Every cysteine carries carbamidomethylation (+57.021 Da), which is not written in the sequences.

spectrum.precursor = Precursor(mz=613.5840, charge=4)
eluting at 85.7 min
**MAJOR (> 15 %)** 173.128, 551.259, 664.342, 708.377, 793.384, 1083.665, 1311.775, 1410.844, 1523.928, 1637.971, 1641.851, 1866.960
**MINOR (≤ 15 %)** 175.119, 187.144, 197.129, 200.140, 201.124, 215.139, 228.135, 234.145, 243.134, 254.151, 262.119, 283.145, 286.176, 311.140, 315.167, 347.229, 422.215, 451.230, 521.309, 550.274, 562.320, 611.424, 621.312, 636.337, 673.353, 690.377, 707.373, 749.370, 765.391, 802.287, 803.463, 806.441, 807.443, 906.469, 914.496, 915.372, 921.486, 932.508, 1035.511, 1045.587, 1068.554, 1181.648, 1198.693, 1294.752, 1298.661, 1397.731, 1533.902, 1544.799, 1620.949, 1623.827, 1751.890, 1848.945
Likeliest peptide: TLAVTVPQPFVYHVELNRPDR
Confidence: highly likely, 90%
Modifications: none; Calculated mass: 2450.3070 Da; Precursor mass error: -0.1 ppm; Explained intensity: 18%; Backbone bonds with an ion: 8 of 20; Observed mass: 2450.307 Da
Annotation:
m/z 175.119: y(1)+
m/z 187.144: a(2)+
m/z 197.129: b(2)-H2O+
m/z 215.139: b(2)+
m/z 286.176: b(3)+
m/z 1298.661: y(10)+
m/z 1397.731: y(11)+
m/z 1544.799: y(12)+
m/z 1623.827: y(13)-H2O+
m/z 1641.851: y(13)+
m/z 1751.890: y(14)-H2O+
m/z 1848.945: y(15)-H2O+
m/z 1866.960: y(15)+
Likely also present: TVNLVLDNTTRPLILR (3+, m/z 613.37): b(2)+ 201.124, b(3)+ 315.167, y(5)+ 611.424, y(9)+ 1083.665, y(10)+ 1198.693, y(11)+ 1311.775, y(12)+ 1410.844, y(13)+ 1523.928, y(14)+ 1637.971

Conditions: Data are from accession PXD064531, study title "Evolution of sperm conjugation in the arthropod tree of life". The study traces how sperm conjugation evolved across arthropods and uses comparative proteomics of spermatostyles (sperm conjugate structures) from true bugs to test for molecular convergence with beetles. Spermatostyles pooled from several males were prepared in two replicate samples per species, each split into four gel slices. Sample conditions: organism: Cuerna striata; material: spermatostyles (pooled from several males); extract: SDS-PAGE gel slice, in-gel tryptic digest; fraction: gel slice 4. Digestion enzyme: trypsin. The instrument in this experiment was Orbitrap Fusion Lumos.